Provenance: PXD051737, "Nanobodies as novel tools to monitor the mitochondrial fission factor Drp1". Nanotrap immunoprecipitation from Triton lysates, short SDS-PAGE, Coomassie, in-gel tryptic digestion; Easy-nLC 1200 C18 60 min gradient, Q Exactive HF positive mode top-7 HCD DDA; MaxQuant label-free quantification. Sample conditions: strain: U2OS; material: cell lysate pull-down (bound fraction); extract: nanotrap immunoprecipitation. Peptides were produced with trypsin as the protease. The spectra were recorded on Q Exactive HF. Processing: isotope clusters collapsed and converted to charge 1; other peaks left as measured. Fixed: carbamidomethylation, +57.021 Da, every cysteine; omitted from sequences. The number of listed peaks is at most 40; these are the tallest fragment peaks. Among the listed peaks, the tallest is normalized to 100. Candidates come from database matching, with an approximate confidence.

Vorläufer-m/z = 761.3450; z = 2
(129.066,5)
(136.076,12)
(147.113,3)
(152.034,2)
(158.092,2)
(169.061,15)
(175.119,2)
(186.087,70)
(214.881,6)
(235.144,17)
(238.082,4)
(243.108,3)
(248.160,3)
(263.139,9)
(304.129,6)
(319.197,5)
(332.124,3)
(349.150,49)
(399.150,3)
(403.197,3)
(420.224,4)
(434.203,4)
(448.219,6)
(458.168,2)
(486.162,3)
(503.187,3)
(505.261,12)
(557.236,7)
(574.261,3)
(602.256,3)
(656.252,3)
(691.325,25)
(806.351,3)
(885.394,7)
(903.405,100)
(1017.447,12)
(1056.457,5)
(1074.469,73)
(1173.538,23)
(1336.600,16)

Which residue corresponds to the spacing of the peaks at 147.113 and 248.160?
It works out to 101.047, which fits threonine (T) (residue mass 101.048).

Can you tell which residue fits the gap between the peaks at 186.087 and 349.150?
The gap equals 163.063 and corresponds to tyrosine (Y), which has a residue mass of 163.063.

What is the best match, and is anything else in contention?
  GQYVGNPDGEGEATK [0.99]

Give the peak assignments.
imm(Y) (136.076) | y1 (147.113) | a2 (158.092) | b2-NH3 (169.061) | b2 (186.087) | int YV-CO (235.144) | y2 (248.160) | int YV (263.139) | y3 (319.197) | b3-NH3 (332.124) | b3 (349.150) | int PDGE (399.150) | a4 (420.224) | int YVGN (434.203) | b4 (448.219) | y5 (505.261) | b6-NH3 (602.256) | y7 (691.325) | y8 (806.351) | y9-H2O (885.394) | y9 (903.405) | y12 (1173.538) | y13 (1336.600)